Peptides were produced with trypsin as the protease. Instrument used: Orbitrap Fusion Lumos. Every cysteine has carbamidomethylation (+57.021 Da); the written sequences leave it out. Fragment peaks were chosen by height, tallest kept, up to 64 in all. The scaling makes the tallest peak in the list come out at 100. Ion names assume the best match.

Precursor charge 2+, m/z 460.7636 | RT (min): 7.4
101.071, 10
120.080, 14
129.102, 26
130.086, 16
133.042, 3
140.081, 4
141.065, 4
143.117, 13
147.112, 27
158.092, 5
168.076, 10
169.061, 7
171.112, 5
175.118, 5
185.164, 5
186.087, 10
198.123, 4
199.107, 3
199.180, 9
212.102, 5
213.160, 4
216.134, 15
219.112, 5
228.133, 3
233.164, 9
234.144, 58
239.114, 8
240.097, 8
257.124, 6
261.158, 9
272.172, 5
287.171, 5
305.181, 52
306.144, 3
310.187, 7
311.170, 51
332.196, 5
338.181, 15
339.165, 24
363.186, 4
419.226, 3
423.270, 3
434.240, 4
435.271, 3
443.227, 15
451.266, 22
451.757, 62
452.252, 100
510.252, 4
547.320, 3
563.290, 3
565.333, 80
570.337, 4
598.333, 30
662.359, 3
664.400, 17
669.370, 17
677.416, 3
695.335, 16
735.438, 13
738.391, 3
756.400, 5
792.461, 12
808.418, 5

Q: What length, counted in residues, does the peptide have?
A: A total of 9 residues.

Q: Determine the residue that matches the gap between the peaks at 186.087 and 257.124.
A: Between the peaks lies a gap of 71.037, matching alanine (A), for which the residue mass is 71.037.

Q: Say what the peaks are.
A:
m/z 147.112: y1+ +K
m/z 234.144: y2+ +S
m/z 305.181: y3+ +A
m/z 452.252: y4+ +F
m/z 565.333: y5+ +L
m/z 664.400: y6+ +V
m/z 735.438: y7+ +A
m/z 792.461: y8+ +G
m/z 186.087: b2+ +QG
m/z 257.124: b3+ +A
m/z 129.102: y1-H2O+
m/z 130.086: y1-NH3+
m/z 216.134: y2-H2O+
m/z 287.171: y3-H2O+
m/z 434.240: y4-H2O+
m/z 547.320: y5-H2O+
m/z 168.076: b2-H2O+
m/z 169.061: b2-NH3+
m/z 239.114: b3-H2O+
m/z 240.097: b3-NH3+
m/z 338.181: b4-H2O+
m/z 339.165: b4-NH3+
m/z 451.266: b5-H2O+
m/z 598.333: b6-H2O+
m/z 669.370: b7-H2O+
m/z 756.400: b8-H2O+
m/z 101.071: a1+
m/z 158.092: a2+
m/z 451.757: parent-H2O++
m/z 143.117: internal AV-CO
m/z 171.112: internal AV
m/z 185.164: internal VL-CO
m/z 213.160: internal VL
m/z 219.112: internal FA
m/z 228.133: internal GAV
m/z 233.164: internal LF-CO
m/z 261.158: internal LF
m/z 306.144: internal FAS
m/z 332.196: internal LFA
m/z 419.226: internal LFAS
m/z 120.080: immonium F

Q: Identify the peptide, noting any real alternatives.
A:
  QGAVLFASK [confident]

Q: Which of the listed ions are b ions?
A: b2 and b3.

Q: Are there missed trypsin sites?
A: None were missed.

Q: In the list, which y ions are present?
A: y1, y2, y3, y4, y5, y6, y7 and y8.

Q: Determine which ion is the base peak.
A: The peak at m/z 452.252 is the ion y4+, which here means the last 4 residues (FASK), charge 1+.